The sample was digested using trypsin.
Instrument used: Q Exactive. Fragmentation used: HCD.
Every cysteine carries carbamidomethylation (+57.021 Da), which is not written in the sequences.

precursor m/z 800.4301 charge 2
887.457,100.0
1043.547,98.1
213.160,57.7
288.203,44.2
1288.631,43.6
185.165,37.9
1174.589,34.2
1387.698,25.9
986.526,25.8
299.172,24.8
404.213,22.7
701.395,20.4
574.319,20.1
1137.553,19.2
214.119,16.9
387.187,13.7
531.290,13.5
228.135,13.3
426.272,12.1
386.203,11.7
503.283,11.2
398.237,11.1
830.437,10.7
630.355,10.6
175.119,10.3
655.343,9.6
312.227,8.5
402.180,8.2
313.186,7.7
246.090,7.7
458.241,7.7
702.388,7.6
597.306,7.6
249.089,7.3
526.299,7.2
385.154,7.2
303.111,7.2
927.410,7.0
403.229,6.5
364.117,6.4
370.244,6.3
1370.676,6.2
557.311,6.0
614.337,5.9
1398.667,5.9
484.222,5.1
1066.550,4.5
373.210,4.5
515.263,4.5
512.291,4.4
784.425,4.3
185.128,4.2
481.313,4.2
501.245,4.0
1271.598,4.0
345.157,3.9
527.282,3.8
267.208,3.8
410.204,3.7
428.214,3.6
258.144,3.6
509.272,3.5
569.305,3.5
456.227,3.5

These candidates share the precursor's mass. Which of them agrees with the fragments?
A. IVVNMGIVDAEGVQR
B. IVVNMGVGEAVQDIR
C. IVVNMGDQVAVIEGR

Answer B: IVVNMGVGEAVQDIR.

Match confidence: very high, 99%
Labelled peaks:
175.12  y1+
185.17  a2+
213.16  b2+
214.12  internal VN
228.14  internal VQ
246.09  internal NM
288.20  y2+
299.17  internal AVQ
303.11  internal NMG
312.23  b3+
313.19  internal VVN
345.16  internal VNM
386.20  y3-NH3+
402.18  internal VNMG
403.23  y3+
426.27  b4+
428.21  internal EAVQ
531.29  y4+
557.31  b5+
597.31  b6-NH3+
614.34  b6+
630.36  y5+
701.40  y6+
830.44  y7+
887.46  y8+
986.53  y9+
1043.55  y10+
1174.59  y11+
1271.60  y12-NH3+
1288.63  y12+
1370.68  y13-NH3+
1387.70  y13+